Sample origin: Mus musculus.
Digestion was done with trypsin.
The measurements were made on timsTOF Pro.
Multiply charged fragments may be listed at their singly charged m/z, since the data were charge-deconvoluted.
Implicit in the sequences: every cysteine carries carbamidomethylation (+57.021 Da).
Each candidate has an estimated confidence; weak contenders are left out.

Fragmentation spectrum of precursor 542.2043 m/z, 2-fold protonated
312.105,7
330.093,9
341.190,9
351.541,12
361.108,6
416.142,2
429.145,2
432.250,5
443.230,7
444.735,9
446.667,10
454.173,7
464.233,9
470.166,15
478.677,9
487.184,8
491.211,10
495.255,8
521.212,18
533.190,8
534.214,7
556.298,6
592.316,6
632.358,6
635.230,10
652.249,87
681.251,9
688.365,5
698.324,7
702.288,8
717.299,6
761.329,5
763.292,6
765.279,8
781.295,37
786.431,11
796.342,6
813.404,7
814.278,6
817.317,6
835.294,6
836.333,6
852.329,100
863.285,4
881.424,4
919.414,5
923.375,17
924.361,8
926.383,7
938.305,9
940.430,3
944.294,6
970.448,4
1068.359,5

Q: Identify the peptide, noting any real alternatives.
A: CAAEMGECR, probability 99%

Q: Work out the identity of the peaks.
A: y4 = 521.212; y5 = 652.249; y6 = 781.295; y7 = 852.329; y8 = 923.375; y5-NH3 = 635.230; y6-H2O = 763.292; y7-NH3 = 835.294; prec-H2O 2+ = 533.190

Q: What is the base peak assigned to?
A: m/z 852.329 corresponds to y7, i.e. the last 7 residues (AEMGECR), charge 1+.